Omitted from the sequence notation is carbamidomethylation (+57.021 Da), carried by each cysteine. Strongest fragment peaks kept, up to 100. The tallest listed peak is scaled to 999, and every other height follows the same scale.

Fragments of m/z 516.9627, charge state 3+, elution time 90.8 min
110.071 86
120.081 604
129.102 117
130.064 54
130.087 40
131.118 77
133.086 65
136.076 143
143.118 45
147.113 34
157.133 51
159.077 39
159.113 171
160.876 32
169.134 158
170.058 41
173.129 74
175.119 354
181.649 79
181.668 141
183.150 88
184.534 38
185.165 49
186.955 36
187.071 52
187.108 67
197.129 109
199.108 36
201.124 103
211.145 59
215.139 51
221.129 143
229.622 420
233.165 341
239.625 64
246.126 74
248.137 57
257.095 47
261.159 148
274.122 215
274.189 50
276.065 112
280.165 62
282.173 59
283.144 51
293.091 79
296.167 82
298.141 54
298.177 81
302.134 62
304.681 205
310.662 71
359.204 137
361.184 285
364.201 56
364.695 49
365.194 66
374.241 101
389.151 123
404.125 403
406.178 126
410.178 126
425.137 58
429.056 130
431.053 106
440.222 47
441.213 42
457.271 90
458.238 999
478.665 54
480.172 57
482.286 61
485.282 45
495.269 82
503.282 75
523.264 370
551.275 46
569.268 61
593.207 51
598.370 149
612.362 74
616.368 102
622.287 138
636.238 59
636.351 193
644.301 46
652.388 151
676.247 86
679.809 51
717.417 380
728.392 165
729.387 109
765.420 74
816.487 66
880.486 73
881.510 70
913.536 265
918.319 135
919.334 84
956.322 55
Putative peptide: ASHNLIPVTLELGGK
Reliability: 0.99
Alternative assignments: n/a
Modifications: none; Calculated mass: 1547.8671 Da; Precursor error: -0.6 ppm; Bonds covered: 11 of 14; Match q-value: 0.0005; Protein match: Probable aldehyde dehydrogenase (Rv0458, P9WNY1); Protein positions: 253-267; Protein's organism: Mycobacterium tuberculosis; Precursor neutral mass: 1547.866 Da; Termini: one end was not made by the enzyme
Identified fragments: y_1 = 147.11; y_3 = 261.16; y_4 = 374.24; y_5 = 503.28; y_6 = 616.37; y_7 = 717.42; y_8 = 816.49; y_9 = 913.54; y_9^2 = 457.27; b_2 = 159.08; b_4 = 410.18; b_5 = 523.26; b_6 = 636.35; y_1-H2O = 129.10; y_1-NH3 = 130.09; y_2-NH3 = 187.11; a_5 = 495.27; Imm-H = 110.07

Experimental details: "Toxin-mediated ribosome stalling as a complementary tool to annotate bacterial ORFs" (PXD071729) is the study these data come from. Material from Mycobacterium tuberculosis H37Rv was analysed. The proteins had been digested by trypsin. Instrument = Orbitrap Eclipse.